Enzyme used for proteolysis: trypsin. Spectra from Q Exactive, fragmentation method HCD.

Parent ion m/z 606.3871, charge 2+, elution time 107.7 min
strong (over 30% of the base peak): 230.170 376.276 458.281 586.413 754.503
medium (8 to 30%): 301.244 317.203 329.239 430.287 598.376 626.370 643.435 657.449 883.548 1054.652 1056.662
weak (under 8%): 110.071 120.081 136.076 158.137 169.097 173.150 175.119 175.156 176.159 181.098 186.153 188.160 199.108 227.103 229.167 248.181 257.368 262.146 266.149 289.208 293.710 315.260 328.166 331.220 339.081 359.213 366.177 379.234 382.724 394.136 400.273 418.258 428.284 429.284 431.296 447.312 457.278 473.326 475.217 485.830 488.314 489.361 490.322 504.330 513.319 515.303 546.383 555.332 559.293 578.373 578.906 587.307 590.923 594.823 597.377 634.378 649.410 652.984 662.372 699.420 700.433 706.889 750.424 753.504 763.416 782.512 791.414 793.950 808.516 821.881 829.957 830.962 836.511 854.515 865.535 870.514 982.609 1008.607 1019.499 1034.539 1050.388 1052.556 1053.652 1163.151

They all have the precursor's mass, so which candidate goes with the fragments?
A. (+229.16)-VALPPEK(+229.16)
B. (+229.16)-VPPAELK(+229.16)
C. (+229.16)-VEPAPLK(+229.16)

C; (+229.16)-VEPAPLK(+229.16).

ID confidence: 0.90
Ion assignments:
169.097: internal PA
199.108: internal EP-CO
227.103: internal EP
230.170: whole tag
266.149: internal PAP
301.244: a_1
329.239: b_1
376.276: y_1
379.234: internal PAPL
430.287: a_2
431.296: a_2 iso1
458.281: b_2
489.361: y_2
555.332: b_3
586.413: y_3
598.376: a_4
626.370: b_4
657.449: y_4
754.503: y_5
808.516: a_6
836.511: b_6
865.535: y_6-H2O
883.548: y_6